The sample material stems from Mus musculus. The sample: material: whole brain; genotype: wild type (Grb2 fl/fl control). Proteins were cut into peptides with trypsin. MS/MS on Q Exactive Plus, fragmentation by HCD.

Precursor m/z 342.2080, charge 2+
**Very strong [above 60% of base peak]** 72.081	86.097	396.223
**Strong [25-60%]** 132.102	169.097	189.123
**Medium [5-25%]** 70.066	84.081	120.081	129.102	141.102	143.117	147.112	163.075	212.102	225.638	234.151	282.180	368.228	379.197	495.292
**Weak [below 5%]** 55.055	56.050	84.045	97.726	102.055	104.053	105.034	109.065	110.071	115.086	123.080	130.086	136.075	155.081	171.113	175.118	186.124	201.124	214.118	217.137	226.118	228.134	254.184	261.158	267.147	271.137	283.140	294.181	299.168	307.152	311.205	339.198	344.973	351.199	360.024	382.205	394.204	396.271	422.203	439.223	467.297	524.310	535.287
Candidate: APLGTPK (favoured, 75%); or something unlisted (outside chance, 25%)
Precursor neutral mass: 682.401 Da
Interpreted peaks: 86.097 is Imm-L/I; 169.097 is b2; 70.066 is Imm-P; 282.180 is b3; 141.102 is a2; 147.112 is y1; 84.081 is Imm-K-NH3; 129.102 is y1-H2O; 254.184 is a3; 130.086 is y1-NH3; 339.198 is b4